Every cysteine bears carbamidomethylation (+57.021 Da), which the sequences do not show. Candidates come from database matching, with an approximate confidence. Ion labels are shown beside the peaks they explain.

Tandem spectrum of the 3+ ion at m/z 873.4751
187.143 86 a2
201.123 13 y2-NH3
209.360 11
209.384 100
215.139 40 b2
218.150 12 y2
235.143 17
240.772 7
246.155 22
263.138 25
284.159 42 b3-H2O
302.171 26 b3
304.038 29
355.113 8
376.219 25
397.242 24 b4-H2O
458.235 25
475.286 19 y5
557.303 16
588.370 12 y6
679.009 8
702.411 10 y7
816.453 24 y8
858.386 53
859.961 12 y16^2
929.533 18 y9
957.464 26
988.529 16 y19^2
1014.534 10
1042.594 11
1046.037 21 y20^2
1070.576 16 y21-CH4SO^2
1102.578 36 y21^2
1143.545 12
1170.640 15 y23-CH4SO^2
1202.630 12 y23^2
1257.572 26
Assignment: TLSIIDSGIGM(+15.99)TKQDLINNLGTVAK (99%)
Formula: C112H196N30O39S
Intensity explained: 51%
Bonds covered: 12 of 24
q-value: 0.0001
Protein's organism: Toxoplasma gondii

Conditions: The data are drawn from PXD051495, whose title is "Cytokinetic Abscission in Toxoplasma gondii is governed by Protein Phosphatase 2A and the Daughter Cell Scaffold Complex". The specimen is from Toxoplasma gondii. For digestion, trypsin was used. The measurements were made on Q Exactive HF.